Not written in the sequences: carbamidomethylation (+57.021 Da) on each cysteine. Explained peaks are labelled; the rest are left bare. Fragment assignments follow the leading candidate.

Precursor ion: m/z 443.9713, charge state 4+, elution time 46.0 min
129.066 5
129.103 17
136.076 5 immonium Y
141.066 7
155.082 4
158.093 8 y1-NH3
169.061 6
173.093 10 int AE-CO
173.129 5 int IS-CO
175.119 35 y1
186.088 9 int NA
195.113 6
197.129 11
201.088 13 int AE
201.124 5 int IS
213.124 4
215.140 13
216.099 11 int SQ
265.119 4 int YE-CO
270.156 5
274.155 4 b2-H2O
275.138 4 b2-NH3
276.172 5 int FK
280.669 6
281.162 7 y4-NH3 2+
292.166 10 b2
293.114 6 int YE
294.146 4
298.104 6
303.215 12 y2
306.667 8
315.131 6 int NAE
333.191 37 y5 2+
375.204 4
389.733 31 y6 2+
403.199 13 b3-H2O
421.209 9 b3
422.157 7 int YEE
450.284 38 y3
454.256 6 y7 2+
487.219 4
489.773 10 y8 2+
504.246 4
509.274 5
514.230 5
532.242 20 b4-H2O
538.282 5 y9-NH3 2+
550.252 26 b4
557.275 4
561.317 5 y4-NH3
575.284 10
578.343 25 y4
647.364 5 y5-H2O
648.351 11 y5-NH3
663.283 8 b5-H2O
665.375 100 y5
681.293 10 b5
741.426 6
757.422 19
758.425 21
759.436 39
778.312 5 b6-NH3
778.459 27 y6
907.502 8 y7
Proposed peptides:
1. KYEEMNAEISQFKR, 99%
Modifications: none | Chemical formula: C77H121N21O25S | Precursor mass error: -0.1 ppm | Explained intensity: 72% | Bonds covered: 12 of 13 | Protein match: Guanylate-binding protein 6 (GBP6, Q6ZN66) | Observed mass: 1771.856 Da

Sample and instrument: This sample is of Homo sapiens origin. Proteins were proteolysed with trypsin. Tandem mass spectra were obtained by HCD.